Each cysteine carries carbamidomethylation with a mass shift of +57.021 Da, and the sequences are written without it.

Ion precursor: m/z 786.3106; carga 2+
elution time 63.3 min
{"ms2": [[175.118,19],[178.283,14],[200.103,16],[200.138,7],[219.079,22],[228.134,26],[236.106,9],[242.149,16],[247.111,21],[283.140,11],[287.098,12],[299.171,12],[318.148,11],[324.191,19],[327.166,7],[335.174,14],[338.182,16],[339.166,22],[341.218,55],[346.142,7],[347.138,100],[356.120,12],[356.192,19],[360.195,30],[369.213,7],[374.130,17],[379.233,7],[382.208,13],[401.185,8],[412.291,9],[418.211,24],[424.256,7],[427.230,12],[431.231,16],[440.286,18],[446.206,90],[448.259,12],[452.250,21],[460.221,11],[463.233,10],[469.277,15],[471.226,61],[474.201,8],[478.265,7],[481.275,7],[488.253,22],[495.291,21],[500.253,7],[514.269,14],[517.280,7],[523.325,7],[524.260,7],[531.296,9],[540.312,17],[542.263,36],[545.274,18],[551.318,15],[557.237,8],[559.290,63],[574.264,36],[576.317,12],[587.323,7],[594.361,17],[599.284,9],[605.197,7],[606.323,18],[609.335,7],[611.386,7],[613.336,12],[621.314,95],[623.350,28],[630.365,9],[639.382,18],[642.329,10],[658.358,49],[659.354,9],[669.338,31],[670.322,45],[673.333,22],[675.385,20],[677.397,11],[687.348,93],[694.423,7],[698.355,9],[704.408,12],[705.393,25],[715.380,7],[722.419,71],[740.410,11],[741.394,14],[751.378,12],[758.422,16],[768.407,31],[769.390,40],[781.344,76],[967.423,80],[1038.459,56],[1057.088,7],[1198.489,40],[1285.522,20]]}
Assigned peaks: [(175.118, "y1"), (338.182, "y2"), (524.260, "y3"), (621.314, "y4"), (781.344, "y5"), (967.423, "y6"), (1038.459, "y7"), (1198.489, "y8"), (1285.522, "y9"), (287.098, "b3"), (374.130, "b4"), (605.197, "b6"), (356.120, "b4-H2O")]
Possible identities:
1) DGNSCAWCPWYR: 99%
Formula: C68H90N20O20S2
Precursor error: -1.0 ppm
Cleavages seen: 9 of 11
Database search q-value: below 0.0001
Protein match: Ubiquitin carboxyl-terminal hydrolase 32 (USP32, Q8NFA0)
Protein's organism: Homo sapiens
Residues the ladder does not order: D1-N3

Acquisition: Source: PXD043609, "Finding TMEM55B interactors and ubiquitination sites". Sample origin: Homo sapiens. Experimental condition: strain: U2OS; material: cells; genotype: overexpression of TMEM55B-GFP; extract: GFP immunoprecipitation, gel bands. Protease for the digest: trypsin. Fragmentation: HCD; instrument: Orbitrap Fusion Lumos.